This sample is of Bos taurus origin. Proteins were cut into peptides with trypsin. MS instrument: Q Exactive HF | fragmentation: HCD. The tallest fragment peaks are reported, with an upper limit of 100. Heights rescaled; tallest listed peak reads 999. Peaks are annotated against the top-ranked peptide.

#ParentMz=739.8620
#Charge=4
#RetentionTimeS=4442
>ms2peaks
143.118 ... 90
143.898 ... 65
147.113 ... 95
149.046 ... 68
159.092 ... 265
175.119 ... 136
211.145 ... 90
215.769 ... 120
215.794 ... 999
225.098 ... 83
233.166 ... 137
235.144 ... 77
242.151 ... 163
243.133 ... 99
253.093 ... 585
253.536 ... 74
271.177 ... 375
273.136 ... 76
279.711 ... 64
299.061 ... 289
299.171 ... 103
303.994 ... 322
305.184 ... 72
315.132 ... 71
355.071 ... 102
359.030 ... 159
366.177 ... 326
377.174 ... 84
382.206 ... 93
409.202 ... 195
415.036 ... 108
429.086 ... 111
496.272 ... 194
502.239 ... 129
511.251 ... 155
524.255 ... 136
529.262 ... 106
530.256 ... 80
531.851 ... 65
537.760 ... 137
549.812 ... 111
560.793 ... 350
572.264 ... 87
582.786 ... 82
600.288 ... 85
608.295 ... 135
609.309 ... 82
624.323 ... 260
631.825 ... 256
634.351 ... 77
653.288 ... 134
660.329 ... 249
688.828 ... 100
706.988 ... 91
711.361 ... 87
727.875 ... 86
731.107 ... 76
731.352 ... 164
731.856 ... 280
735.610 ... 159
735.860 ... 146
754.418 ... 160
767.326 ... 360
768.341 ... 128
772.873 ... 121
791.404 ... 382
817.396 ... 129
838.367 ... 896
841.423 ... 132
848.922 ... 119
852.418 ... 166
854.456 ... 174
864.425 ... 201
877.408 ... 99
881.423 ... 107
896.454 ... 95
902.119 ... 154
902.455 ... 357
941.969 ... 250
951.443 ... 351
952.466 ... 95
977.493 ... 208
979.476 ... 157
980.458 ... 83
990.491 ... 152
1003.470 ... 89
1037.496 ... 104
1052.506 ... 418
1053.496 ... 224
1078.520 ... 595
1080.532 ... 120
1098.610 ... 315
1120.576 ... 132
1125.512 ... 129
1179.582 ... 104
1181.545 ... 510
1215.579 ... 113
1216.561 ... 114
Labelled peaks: 175.119: y1 +R, 852.418: y8, 1078.520: y10 +PE, 1215.579: y11 +H, 608.295: y11++, 791.404: y15++, 848.922: y16++ +D, 941.969: y18++ +SV, 977.493: y19++ +A, 864.425: y25+++, 902.119: y26+++ +L, 253.093: b2 +DH, 366.177: b3 +L, 817.396: b8, 409.202: b8++, 273.136: b8+++, 1003.470: b9 +W, 502.239: b9++, 537.760: b10++ +A, 572.264: b11-H2O++, 979.476: b19-H2O++, 225.098: a2, 735.610: prec-NH3++++, 315.132: int(N(+0.98)GAA), 159.092: Imm-W, 735.860: prec-NH3++++ isotope, 902.455: y26+++ isotope
Sequence: DHLAAATHWASVDPAVVHPELN(+0.98)GAAYSR - 75%; anything else - 25%
Observed mass: 2955.419 Da